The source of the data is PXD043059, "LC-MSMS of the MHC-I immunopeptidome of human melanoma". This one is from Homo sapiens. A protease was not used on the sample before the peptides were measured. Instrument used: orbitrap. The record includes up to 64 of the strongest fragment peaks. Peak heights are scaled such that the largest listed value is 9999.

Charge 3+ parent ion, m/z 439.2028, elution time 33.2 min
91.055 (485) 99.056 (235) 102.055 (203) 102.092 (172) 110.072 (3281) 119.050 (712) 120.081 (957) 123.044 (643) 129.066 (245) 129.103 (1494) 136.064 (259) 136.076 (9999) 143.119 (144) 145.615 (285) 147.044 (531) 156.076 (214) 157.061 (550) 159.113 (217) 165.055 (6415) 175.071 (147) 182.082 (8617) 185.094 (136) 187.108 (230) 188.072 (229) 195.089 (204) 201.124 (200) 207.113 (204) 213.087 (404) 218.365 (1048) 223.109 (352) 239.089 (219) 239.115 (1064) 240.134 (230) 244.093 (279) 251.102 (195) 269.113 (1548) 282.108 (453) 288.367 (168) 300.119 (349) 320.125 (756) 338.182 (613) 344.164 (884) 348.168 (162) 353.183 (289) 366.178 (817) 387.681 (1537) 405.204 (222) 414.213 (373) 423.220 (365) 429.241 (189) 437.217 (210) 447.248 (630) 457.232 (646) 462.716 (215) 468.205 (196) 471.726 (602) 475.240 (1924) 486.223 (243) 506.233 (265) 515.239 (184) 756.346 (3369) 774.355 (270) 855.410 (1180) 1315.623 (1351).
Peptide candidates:
1. HTVHPDSVSSSY, probability 99%
Error: +1.9 ppm
Matched intensity: 65%
Organism: Homo sapiens
Observed mass: 1314.587 Da
Order not shown by the fragments: H1-T2, P5-D6
Peak assignments: {"182.082": "y1", "269.113": "y2", "239.115": "b2", "338.182": "b3", "475.240": "b4", "344.164": "b6++", "774.355": "b7", "387.681": "b7++", "437.217": "b8++", "251.102": "y2-H2O", "457.232": "b4-H2O", "756.346": "b7-H2O", "855.410": "b8-H2O", "471.726": "b9-H2O++", "515.239": "b10-H2O++", "447.248": "a4", "157.061": "int(SS-H2O)", "159.113": "int(SV-CO)", "175.071": "int(SS)", "185.094": "int(PD-CO)", "187.108": "int(SV)", "201.124": "int(TV)", "213.087": "int(PD)", "282.108": "int(PDS-H2O)", "300.119": "int(PDS)", "486.223": "int(PDSVS)", "110.072": "imm. H", "136.076": "imm. Y"}